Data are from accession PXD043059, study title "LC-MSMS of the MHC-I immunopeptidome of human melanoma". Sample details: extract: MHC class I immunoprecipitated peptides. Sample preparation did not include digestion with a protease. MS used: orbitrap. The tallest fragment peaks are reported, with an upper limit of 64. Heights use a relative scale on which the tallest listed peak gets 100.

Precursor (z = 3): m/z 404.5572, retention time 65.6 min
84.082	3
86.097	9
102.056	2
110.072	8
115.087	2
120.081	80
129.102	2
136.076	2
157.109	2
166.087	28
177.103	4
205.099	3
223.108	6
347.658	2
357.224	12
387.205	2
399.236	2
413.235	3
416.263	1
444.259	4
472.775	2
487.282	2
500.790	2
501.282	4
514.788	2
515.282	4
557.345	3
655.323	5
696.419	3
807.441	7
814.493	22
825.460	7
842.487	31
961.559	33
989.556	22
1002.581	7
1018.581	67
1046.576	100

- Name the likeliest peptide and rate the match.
  RISSIREFGF [99%]

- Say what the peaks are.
  1046.576,b9
120.081,F immonium
1018.581,a9
961.559,a8
842.487,b7
166.087,y1
814.493,a7
989.556,b8
357.224,b3
86.097,L/I immonium
825.460,b7-NH3
223.108,y2
655.323,y5
444.259,b4
515.282,b9-NH3²⁺
557.345,b5
205.099,y2-H2O
413.235,b7-NH3²⁺
696.419,b6-NH3
514.788,b9-H2O²⁺
102.056,E immonium
399.236,internal-IRE
416.263,a4

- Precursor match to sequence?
  Error in ppm: +3.2 (calculated m/z 404.5559).

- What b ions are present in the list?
  b3, b4, b5, b7, b8 and b9.

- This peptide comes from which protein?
  Tetratricopeptide repeat protein 14 (TTC14, Q96N46), residues 132 to 141.